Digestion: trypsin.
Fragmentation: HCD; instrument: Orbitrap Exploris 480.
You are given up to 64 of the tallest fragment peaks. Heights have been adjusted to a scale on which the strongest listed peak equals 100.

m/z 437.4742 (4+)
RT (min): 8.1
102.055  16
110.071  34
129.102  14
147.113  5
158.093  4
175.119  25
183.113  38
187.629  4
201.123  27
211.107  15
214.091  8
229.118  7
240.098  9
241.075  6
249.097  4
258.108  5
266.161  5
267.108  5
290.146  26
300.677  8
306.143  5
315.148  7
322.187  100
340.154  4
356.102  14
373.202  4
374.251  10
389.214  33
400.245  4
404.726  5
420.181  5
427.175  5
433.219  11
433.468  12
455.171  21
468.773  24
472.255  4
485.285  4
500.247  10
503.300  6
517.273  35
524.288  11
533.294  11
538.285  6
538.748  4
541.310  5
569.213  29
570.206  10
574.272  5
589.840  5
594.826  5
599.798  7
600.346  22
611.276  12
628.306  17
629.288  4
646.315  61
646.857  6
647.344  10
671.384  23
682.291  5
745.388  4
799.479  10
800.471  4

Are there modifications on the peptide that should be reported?
None.

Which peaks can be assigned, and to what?
110.07	Imm-H
569.21	b5
468.77	y8^2
671.38	y6
600.35	y5
455.17	b4
102.06	Imm-E
356.10	b3
129.10	y1-H2O
433.47	precursor-NH3^4 iso1
524.29	y9-H2O^2
533.29	y9^2
433.22	precursor-NH3^4
799.48	y7
374.25	y3
300.68	y5^2
241.08	b2
646.86	y11^2
147.11	y1
589.84	y10^2
427.18	a4
574.27	b10^2
485.29	y4-H2O
187.63	y3^2
745.39	y13-NH3^2
538.75	b9^2
400.25	y7^2

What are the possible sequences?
{"HCDVNIEHKAPEARK": "99%"}

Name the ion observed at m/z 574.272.
m/z 574.272 is labelled b10^2, which refers to the first 10 residues (HCDVNIEHKA), charge 2+.

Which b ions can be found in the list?
b2, b3, b4, b5, b9 and b10.